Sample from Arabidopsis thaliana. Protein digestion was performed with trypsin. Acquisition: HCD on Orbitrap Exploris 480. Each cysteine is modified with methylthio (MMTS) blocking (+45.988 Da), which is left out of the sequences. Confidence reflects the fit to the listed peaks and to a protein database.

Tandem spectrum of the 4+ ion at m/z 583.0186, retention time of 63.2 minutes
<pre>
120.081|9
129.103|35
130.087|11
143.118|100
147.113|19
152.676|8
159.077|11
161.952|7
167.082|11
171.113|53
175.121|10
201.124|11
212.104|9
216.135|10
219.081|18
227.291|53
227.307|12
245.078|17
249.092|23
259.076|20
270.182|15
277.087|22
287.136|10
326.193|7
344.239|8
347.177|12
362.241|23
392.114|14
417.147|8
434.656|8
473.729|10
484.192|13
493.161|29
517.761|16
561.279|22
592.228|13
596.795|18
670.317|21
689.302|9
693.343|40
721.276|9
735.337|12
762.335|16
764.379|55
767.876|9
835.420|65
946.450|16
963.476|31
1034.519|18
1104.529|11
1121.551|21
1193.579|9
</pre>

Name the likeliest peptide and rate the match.
* GLVTM[Oxidation]EDVEM[Oxidation]ASAQAASEDSKK (very high, 99%)

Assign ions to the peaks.
mz,ion
147.113,y1
362.241,y3
693.343,y6
347.177,y6++
764.379,y7
835.420,y8
963.476,y9
1034.519,y10
517.761,y10++
1121.551,y11
561.279,y11++
596.795,y12++
670.317,y13++
171.113,b2
270.182,b3
762.335,b7
129.103,y1-H2O
130.087,y1-NH3
946.450,y9-NH3
473.729,y9-NH3++
1104.529,y11-NH3
143.118,a2
159.077,int(AS)
201.124,int(VT)
216.135,int(SK)
219.081,int(M[Oxidation]A)
245.078,int(ED)
249.092,int(TM[Oxidation])
259.076,int(M[Oxidation]E-H2O)
277.087,int(M[Oxidation]E)
287.136,int(SAQ)
392.114,int(M[Oxidation]ED)
493.161,int(TM[Oxidation]ED)

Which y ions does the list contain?
y1, y3, y6, y7, y8, y9, y10, y11, y12 and y13.

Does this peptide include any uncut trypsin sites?
Missed cleavages: 1; C-terminal to K21.